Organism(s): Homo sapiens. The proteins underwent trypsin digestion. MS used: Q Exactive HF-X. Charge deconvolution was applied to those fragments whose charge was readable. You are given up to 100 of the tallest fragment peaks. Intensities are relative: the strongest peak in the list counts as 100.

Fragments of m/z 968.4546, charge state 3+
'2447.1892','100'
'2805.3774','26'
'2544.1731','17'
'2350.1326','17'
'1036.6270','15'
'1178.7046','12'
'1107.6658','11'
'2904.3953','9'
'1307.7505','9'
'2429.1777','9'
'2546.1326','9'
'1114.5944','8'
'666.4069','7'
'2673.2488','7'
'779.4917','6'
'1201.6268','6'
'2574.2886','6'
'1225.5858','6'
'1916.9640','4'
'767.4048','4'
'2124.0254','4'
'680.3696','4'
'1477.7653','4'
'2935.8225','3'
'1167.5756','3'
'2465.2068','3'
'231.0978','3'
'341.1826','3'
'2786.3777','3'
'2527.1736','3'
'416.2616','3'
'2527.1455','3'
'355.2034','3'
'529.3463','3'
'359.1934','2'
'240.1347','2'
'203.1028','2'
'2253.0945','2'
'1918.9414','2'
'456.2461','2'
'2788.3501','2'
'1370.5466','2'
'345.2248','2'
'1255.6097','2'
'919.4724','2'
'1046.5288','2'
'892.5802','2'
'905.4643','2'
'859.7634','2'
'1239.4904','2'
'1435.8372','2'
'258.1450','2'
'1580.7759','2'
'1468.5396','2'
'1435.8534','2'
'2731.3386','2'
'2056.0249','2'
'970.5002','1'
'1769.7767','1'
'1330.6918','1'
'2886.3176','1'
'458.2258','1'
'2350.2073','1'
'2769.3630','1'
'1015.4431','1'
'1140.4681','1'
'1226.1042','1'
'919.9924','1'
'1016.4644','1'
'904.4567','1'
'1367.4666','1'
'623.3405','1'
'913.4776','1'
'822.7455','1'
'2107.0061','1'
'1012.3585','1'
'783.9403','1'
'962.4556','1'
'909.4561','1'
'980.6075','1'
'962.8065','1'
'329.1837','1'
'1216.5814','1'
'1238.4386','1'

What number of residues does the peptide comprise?
26 residues long.

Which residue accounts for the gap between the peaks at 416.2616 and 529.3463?
Delta = 113.0847; match: leucine or isoleucine (L/I) (residue mass 113.0841).

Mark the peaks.
  203.1028 a2
  231.0978 b2
  240.1347 int. EK-H2O
  258.1450 int. EK
  329.1837 int. KEA
  341.1826 b3-H2O
  345.2248 y3
  359.1934 b3
  416.2616 y4
  456.2461 b4
  529.3463 y5
  666.4069 y6
  779.4917 y7
  783.9403 y15^2
  892.5802 y8
  962.4556 precursor-H2O^3
  970.5002 y18^2
  1036.6270 y10
  1107.6658 y11
  1178.7046 y12
  1239.4904 b11-H3PO4
  1307.7505 y13
  1370.5466 b12-H3PO4
  1435.8372 y14
  2124.0254 y20-H3PO4
  2253.0945 y21-H3PO4
  2350.1326 y22-H3PO4
  2447.1892 y23-H3PO4
  2527.1455 y23-H2O
  2673.2488 y24

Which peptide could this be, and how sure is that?
TEKPPES[+79.9663]DDEEMKEAAGSLLHLAGIR
ID confidence: firm
Other contenders: n/a

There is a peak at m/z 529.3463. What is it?
Peak at m/z 529.3463, assigned y5: the last 5 residues (LAGIR), charge 1+.

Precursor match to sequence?
That is an error of 0.0 ppm, since the calculated m/z is 968.4546.

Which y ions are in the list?
y3, y4, y5, y6, y7, y8, y10, y11, y12, y13, y14, y15, y18 and y24.